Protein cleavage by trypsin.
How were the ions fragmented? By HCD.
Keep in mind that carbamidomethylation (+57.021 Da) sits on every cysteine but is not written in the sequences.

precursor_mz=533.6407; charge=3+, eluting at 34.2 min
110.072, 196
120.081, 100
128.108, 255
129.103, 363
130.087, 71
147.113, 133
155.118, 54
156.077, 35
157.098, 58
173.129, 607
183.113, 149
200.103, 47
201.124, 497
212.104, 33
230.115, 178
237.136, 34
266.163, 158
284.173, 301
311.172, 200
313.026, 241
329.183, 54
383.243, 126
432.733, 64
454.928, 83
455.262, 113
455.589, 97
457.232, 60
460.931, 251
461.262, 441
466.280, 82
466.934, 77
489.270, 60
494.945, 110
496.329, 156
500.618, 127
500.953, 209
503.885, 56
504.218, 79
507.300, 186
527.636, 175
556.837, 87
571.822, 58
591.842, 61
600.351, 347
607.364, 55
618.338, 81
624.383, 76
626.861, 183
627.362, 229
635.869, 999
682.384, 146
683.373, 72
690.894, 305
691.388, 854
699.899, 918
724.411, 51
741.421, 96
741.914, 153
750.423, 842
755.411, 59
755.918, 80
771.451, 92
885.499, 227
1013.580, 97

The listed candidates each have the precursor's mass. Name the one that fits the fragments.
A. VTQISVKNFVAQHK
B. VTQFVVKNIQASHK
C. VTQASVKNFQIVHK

Best fit: C

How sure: firm
Assignments: 635.869 y11^2, 699.899 y12^2, 691.388 y12-NH3^2, 750.423 y13^2, 173.129 a2, 201.124 b2, 129.103 y1-H2O, 600.351 y10^2, 690.894 y12-H2O^2, 284.173 y2, 627.362 y11-NH3^2, 885.499 y7, 500.953 y13^3 M+1, 311.172 b3-H2O, 110.072 imm. H, 507.300 y8^2, 626.861 y11-H2O^2, 230.115 internal-TQ, 527.636 prec-H2O^3, 266.163 y2-H2O, 496.329 y4, 741.914 y13-NH3^2, 183.113 b2-H2O, 147.113 y1, 500.618 y13^3, 383.243 y3, 120.081 imm. F, 741.421 y13-H2O^2, 771.451 y6, 556.837 y9^2, 466.934 y12^3, 624.383 y5, 130.087 y1-NH3, 591.842 y10-NH3^2, 607.364 y5-NH3, 329.183 b3, 200.103 internal-QA, 237.136 internal-VH, 212.104 internal-TQ-H2O